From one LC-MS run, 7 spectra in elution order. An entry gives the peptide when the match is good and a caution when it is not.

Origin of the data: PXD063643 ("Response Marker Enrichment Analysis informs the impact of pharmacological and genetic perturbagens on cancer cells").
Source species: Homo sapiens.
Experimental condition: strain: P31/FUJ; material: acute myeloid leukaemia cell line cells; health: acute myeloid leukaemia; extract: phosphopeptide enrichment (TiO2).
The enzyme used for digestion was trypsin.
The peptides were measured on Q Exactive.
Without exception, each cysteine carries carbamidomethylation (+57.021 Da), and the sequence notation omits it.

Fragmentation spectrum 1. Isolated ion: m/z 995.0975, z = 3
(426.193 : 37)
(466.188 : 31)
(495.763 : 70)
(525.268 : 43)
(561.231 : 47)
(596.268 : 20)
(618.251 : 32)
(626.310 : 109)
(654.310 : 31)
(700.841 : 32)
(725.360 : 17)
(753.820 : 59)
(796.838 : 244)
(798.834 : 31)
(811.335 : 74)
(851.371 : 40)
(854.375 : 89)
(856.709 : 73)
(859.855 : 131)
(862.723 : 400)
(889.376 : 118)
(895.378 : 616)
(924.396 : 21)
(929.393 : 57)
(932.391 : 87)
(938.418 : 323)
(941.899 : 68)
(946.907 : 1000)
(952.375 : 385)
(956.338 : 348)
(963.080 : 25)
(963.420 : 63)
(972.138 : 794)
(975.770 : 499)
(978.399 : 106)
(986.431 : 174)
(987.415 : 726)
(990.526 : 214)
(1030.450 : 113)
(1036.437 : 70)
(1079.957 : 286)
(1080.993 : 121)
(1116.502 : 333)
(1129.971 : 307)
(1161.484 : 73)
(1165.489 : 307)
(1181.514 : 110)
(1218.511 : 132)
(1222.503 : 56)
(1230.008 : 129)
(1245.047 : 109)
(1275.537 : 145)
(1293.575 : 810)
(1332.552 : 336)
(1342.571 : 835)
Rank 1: VAEPGAEATSSTGEES(+79.97)GSEHPPAVPMHNK - tentative; else VAEPGAEATSSTGEESGS(+79.97)EHPPAVPMHNK - doubtful; else VAEPGAEATS(+79.97)STGEESGSEHPPAVPMHNK - doubtful
Positional isomers that this scan does not fully resolve.
Measured neutral mass: 2982.271 Da
Peak annotations for the first candidate:
(426.193 : 37) "unknown"
(466.188 : 31) "unknown"
(495.763 : 70) "y9^2"
(525.268 : 43) "b6"
(561.231 : 47) "unknown"
(596.268 : 20) "unknown"
(618.251 : 32) "unknown"
(626.310 : 109) "y5"
(654.310 : 31) "b7"
(700.841 : 32) "y13^2"
(725.360 : 17) "b8"
(753.820 : 59) "unknown"
(796.838 : 244) "unknown"
(798.834 : 31) "unknown"
(811.335 : 74) "unknown"
(851.371 : 40) "unknown"
(854.375 : 89) "unknown"
(856.709 : 73) "unknown"
(859.855 : 131) "unknown"
(862.723 : 400) "unknown"
(889.376 : 118) "unknown"
(895.378 : 616) "y26^3"
(924.396 : 21) "unknown"
(929.393 : 57) "unknown"
(932.391 : 87) "unknown"
(938.418 : 323) "unknown"
(941.899 : 68) "y17^2"
(946.907 : 1000) "unknown"
(952.375 : 385) "unknown"
(956.338 : 348) "unknown"
(963.080 : 25) "unknown"
(963.420 : 63) "unknown"
(972.138 : 794) "unknown"
(975.770 : 499) "unknown"
(978.399 : 106) "unknown"
(986.431 : 174) "unknown"
(987.415 : 726) "unknown"
(990.526 : 214) "y9"
(1030.450 : 113) "y20-H3PO4^2"
(1036.437 : 70) "unknown"
(1079.957 : 286) "unknown"
(1080.993 : 121) "y21-H3PO4^2"
(1116.502 : 333) "y22-H3PO4^2"
(1129.971 : 307) "b23^2"
(1161.484 : 73) "unknown"
(1165.489 : 307) "y22^2"
(1181.514 : 110) "unknown"
(1218.511 : 132) "unknown"
(1222.503 : 56) "unknown"
(1230.008 : 129) "y23^2"
(1245.047 : 109) "y25-H3PO4^2"
(1275.537 : 145) "unknown"
(1293.575 : 810) "y26-H3PO4^2"
(1332.552 : 336) "unknown"
(1342.571 : 835) "y26^2"

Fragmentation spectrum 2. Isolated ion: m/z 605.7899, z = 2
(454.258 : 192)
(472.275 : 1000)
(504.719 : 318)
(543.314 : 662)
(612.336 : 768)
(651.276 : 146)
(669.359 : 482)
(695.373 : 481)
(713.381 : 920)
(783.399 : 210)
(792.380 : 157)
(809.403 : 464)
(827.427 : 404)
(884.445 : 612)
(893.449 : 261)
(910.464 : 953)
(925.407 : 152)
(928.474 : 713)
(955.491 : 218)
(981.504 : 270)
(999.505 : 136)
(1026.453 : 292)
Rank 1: LATNTS(+79.97)APDLK - fairly confident; else LATNT(+79.97)SAPDLK - doubtful
Positional isomers that this scan does not fully resolve.
PTMs: phosphorylation on S6 | Theoretical neutral mass: 1209.5642 Da | Species: Homo sapiens | Measured neutral mass: 1209.565 Da
Peak annotations for the first candidate:
(454.258 : 192) "y4-H2O"
(472.275 : 1000) "y4"
(504.719 : 318) "y9-H2O^2"
(543.314 : 662) "y5"
(612.336 : 768) "y6-H3PO4"
(651.276 : 146) "unknown"
(669.359 : 482) "unknown"
(695.373 : 481) "unknown"
(713.381 : 920) "y7-H3PO4"
(783.399 : 210) "unknown"
(792.380 : 157) "unknown"
(809.403 : 464) "unknown"
(827.427 : 404) "y8-H3PO4"
(884.445 : 612) "unknown"
(893.449 : 261) "unknown"
(910.464 : 953) "unknown"
(925.407 : 152) "y8"
(928.474 : 713) "y9-H3PO4"
(955.491 : 218) "unknown"
(981.504 : 270) "unknown"
(999.505 : 136) "y10-H3PO4"
(1026.453 : 292) "y9"

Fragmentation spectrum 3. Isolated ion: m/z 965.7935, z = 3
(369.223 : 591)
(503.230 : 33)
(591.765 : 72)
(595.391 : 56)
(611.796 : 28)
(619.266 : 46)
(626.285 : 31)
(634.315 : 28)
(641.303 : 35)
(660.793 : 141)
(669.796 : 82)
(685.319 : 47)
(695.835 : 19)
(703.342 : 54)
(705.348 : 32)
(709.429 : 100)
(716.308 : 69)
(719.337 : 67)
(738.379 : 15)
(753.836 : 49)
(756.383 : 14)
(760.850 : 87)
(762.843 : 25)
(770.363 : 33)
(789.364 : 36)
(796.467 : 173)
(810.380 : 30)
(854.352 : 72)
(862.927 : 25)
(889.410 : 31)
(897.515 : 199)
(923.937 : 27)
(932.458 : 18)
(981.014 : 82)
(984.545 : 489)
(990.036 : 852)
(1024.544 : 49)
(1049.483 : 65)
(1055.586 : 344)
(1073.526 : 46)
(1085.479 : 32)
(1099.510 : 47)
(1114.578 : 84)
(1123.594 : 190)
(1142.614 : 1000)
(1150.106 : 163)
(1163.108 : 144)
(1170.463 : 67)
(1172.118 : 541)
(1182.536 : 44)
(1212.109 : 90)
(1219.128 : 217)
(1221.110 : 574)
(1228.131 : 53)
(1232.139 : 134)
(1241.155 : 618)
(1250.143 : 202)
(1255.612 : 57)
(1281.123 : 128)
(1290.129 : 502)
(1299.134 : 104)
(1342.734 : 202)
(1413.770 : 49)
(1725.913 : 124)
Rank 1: TVSS(+79.97)PPTS(+79.97)PRPGSAATVSASTSNIIPPR - fairly confident
PTMs: phosphorylation on S4 and phosphorylation on S8 | Theoretical neutral mass: 2894.3576 Da | Species: Homo sapiens | Measured neutral mass: 2894.359 Da
Peak annotations:
(369.223 : 591) "y3"
(503.230 : 33) "unknown"
(591.765 : 72) "unknown"
(595.391 : 56) "y5"
(611.796 : 28) "unknown"
(619.266 : 46) "unknown"
(626.285 : 31) "unknown"
(634.315 : 28) "unknown"
(641.303 : 35) "unknown"
(660.793 : 141) "unknown"
(669.796 : 82) "unknown"
(685.319 : 47) "unknown"
(695.835 : 19) "unknown"
(703.342 : 54) "unknown"
(705.348 : 32) "unknown"
(709.429 : 100) "y6"
(716.308 : 69) "internal-PPTS(+79.97)PR"
(719.337 : 67) "unknown"
(738.379 : 15) "unknown"
(753.836 : 49) "unknown"
(756.383 : 14) "unknown"
(760.850 : 87) "unknown"
(762.843 : 25) "unknown"
(770.363 : 33) "unknown"
(789.364 : 36) "unknown"
(796.467 : 173) "y7"
(810.380 : 30) "unknown"
(854.352 : 72) "unknown"
(862.927 : 25) "unknown"
(889.410 : 31) "unknown"
(897.515 : 199) "y8"
(923.937 : 27) "unknown"
(932.458 : 18) "unknown"
(981.014 : 82) "unknown"
(984.545 : 489) "y9"
(990.036 : 852) "y20^2"
(1024.544 : 49) "y21-H3PO4^2"
(1049.483 : 65) "unknown"
(1055.586 : 344) "y10"
(1073.526 : 46) "y21^2"
(1085.479 : 32) "unknown"
(1099.510 : 47) "unknown"
(1114.578 : 84) "unknown"
(1123.594 : 190) "y23-H3PO4^2"
(1142.614 : 1000) "y11"
(1150.106 : 163) "unknown"
(1163.108 : 144) "unknown"
(1170.463 : 67) "b10"
(1172.118 : 541) "y24-H3PO4^2"
(1182.536 : 44) "unknown"
(1212.109 : 90) "y24-H2O^2"
(1219.128 : 217) "unknown"
(1221.110 : 574) "y24^2"
(1228.131 : 53) "unknown"
(1232.139 : 134) "unknown"
(1241.155 : 618) "unknown"
(1250.143 : 202) "unknown"
(1255.612 : 57) "y25-H3PO4^2"
(1281.123 : 128) "unknown"
(1290.129 : 502) "unknown"
(1299.134 : 104) "y26-H3PO4^2"
(1342.734 : 202) "y13"
(1413.770 : 49) "y14"
(1725.913 : 124) "y18"

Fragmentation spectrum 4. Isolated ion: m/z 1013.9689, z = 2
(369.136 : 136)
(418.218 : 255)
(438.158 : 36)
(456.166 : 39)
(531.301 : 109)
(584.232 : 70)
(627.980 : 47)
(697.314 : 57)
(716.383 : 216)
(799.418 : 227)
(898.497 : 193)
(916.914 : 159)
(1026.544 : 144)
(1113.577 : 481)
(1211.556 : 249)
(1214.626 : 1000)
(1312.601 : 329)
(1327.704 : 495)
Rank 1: EEQSQITSQVT(+79.97)GQIGWR - confident
PTMs: phosphorylation on T11 | Theoretical neutral mass: 2025.9157 Da | Species: Homo sapiens | Measured neutral mass: 2025.923 Da
Peak annotations:
(369.136 : 136) "b3-H2O"
(418.218 : 255) "y3"
(438.158 : 36) "unknown"
(456.166 : 39) "b4-H2O"
(531.301 : 109) "y4"
(584.232 : 70) "b5-H2O"
(627.980 : 47) "unknown"
(697.314 : 57) "b6-H2O"
(716.383 : 216) "y6"
(799.418 : 227) "y7-H3PO4"
(898.497 : 193) "y8-H3PO4"
(916.914 : 159) "unknown"
(1026.544 : 144) "y9-H3PO4"
(1113.577 : 481) "y10-H3PO4"
(1211.556 : 249) "y10"
(1214.626 : 1000) "y11-H3PO4"
(1312.601 : 329) "y11"
(1327.704 : 495) "y12-H3PO4"

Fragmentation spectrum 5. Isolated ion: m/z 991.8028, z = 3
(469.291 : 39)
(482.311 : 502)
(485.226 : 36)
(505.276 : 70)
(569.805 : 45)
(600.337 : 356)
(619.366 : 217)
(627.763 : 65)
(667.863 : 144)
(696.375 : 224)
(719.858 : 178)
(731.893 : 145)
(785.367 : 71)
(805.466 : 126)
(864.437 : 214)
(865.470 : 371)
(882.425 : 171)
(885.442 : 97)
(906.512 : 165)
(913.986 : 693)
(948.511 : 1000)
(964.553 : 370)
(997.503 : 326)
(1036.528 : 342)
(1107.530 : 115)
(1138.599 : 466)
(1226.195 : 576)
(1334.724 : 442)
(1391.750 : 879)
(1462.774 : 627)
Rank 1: TVQS(+79.97)PNSSVPS(+79.97)PGLAGPVTMTSVHPPIR - leaning; else TVQSPNS(+79.97)SVPS(+79.97)PGLAGPVTMTSVHPPIR - doubtful; else TVQSPNSS(+79.97)VPS(+79.97)PGLAGPVTMTSVHPPIR - doubtful
Positional isomers that this scan does not fully resolve.
Species: Homo sapiens | Measured neutral mass: 2972.387 Da
Peak annotations for the first candidate:
(469.291 : 39) "unknown"
(482.311 : 502) "y4"
(485.226 : 36) "unknown"
(505.276 : 70) "unknown"
(569.805 : 45) "y10^2"
(600.337 : 356) "unknown"
(619.366 : 217) "y5"
(627.763 : 65) "unknown"
(667.863 : 144) "y12^2"
(696.375 : 224) "y13^2"
(719.858 : 178) "unknown"
(731.893 : 145) "y14^2"
(785.367 : 71) "unknown"
(805.466 : 126) "y7"
(864.437 : 214) "unknown"
(865.470 : 371) "y17^2"
(882.425 : 171) "b9-H3PO4"
(885.442 : 97) "unknown"
(906.512 : 165) "y8"
(913.986 : 693) "unknown"
(948.511 : 1000) "y19-H3PO4^2"
(964.553 : 370) "unknown"
(997.503 : 326) "y19^2"
(1036.528 : 342) "unknown"
(1107.530 : 115) "unknown"
(1138.599 : 466) "y10"
(1226.195 : 576) "unknown"
(1334.724 : 442) "y12"
(1391.750 : 879) "y13"
(1462.774 : 627) "y14"

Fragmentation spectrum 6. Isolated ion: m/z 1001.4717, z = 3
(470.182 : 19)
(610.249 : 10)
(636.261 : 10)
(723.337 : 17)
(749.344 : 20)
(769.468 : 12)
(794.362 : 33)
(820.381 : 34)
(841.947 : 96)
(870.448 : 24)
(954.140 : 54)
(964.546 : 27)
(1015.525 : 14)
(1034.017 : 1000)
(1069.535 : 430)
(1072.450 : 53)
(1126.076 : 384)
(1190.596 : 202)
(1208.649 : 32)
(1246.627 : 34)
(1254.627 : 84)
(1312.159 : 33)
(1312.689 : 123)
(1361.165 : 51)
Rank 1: TT(+79.97)PDQELAPASEPVWERPWSVEEIR - leaning; else T(+79.97)TPDQELAPASEPVWERPWSVEEIR - doubtful
Positional isomers that this scan does not fully resolve.
Species: Homo sapiens | Measured neutral mass: 3001.393 Da
Peak annotations for the first candidate:
(470.182 : 19) "unknown"
(610.249 : 10) "unknown"
(636.261 : 10) "unknown"
(723.337 : 17) "unknown"
(749.344 : 20) "unknown"
(769.468 : 12) "unknown"
(794.362 : 33) "unknown"
(820.381 : 34) "unknown"
(841.947 : 96) "unknown"
(870.448 : 24) "unknown"
(954.140 : 54) "unknown"
(964.546 : 27) "unknown"
(1015.525 : 14) "y8"
(1034.017 : 1000) "y17^2"
(1069.535 : 430) "y18^2"
(1072.450 : 53) "unknown"
(1126.076 : 384) "y19^2"
(1190.596 : 202) "y20^2"
(1208.649 : 32) "unknown"
(1246.627 : 34) "unknown"
(1254.627 : 84) "y21^2"
(1312.159 : 33) "unknown"
(1312.689 : 123) "unknown"
(1361.165 : 51) "unknown"

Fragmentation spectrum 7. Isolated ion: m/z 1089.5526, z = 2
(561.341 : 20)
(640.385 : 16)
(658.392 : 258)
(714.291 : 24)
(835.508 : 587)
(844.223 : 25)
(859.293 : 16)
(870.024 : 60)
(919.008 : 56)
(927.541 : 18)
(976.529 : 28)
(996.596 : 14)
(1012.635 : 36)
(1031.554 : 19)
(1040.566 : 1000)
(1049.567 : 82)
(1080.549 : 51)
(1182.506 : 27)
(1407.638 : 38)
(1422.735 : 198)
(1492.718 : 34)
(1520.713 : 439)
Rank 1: (-17.03)-QDDS(+79.97)PPRPIIGPALPPGFIK - fairly confident
PTMs: cyclisation to pyroglutamate on the N-terminus and phosphorylation on S4 | Theoretical neutral mass: 2177.0922 Da | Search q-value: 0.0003 | Species: Homo sapiens | Measured neutral mass: 2177.091 Da
Peak annotations:
(561.341 : 20) "y5"
(640.385 : 16) "unknown"
(658.392 : 258) "y6"
(714.291 : 24) "unknown"
(835.508 : 587) "y16^2"
(844.223 : 25) "unknown"
(859.293 : 16) "b7"
(870.024 : 60) "y17-H3PO4^2"
(919.008 : 56) "y17^2"
(927.541 : 18) "y18-H3PO4^2"
(976.529 : 28) "y18^2"
(996.596 : 14) "y10"
(1012.635 : 36) "unknown"
(1031.554 : 19) "unknown"
(1040.566 : 1000) "p-H3PO4^2"
(1049.567 : 82) "unknown"
(1080.549 : 51) "p-H2O^2"
(1182.506 : 27) "b10"
(1407.638 : 38) "b13"
(1422.735 : 198) "b14-H3PO4"
(1492.718 : 34) "a14"
(1520.713 : 439) "b14"